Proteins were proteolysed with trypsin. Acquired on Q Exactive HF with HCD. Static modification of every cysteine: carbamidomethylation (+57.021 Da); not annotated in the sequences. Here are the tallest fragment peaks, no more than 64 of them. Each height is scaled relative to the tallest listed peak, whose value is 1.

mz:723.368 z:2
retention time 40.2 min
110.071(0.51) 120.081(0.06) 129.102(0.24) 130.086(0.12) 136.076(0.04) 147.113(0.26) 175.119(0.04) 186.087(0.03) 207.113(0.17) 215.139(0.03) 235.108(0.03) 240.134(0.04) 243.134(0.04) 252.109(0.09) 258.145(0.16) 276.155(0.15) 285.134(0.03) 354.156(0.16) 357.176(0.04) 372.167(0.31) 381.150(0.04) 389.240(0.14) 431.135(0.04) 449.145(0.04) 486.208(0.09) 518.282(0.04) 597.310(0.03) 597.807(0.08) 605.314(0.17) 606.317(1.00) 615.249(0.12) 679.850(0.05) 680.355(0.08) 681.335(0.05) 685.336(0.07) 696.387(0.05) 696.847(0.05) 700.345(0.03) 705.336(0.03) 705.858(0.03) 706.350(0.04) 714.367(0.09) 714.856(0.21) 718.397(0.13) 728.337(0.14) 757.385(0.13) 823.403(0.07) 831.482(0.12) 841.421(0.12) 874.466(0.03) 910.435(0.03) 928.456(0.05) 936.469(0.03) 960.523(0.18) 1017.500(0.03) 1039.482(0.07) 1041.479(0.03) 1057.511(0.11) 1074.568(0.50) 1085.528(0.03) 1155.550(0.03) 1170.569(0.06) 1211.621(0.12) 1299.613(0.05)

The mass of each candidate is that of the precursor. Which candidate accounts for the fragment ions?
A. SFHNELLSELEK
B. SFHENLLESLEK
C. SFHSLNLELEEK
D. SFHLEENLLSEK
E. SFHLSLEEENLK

Candidate A: SFHNELLSELEK. Count of matched b and y ions: 21 for A, 18 for B, 13 for C, 10 for D and 9 for E.

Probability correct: 99%
Matched peaks: 606.317 = y10++; 110.071 = imm H; 1074.568 = y9; 372.167 = b3; 147.113 = y1; 129.102 = y1-H2O; 714.856 = p-NH3++; 960.523 = y8; 207.113 = a2; 605.314 = y5; 354.156 = b3-H2O; 258.145 = y2-H2O; 276.155 = y2; 728.337 = b6; 389.240 = y3; 718.397 = y6; 841.421 = b7; 831.482 = y7; 615.249 = b5; 1211.621 = y10; 130.086 = y1-NH3; 252.109 = internal HN; 486.208 = b4; 714.367 = p-H2O++; 597.807 = y10-NH3++; 823.403 = b7-H2O; 1039.482 = b9-H2O; 120.081 = imm F; 1170.569 = b10; 928.456 = b8; 679.850 = y11++; 1299.613 = b11; 518.282 = y4; 357.176 = internal NEL; 243.134 = internal EL; 381.150 = internal HNE; 910.435 = b8-H2O; 235.108 = b2; 215.139 = internal EL-CO; 597.310 = y10-H2O++; 700.345 = a6; 285.134 = internal FH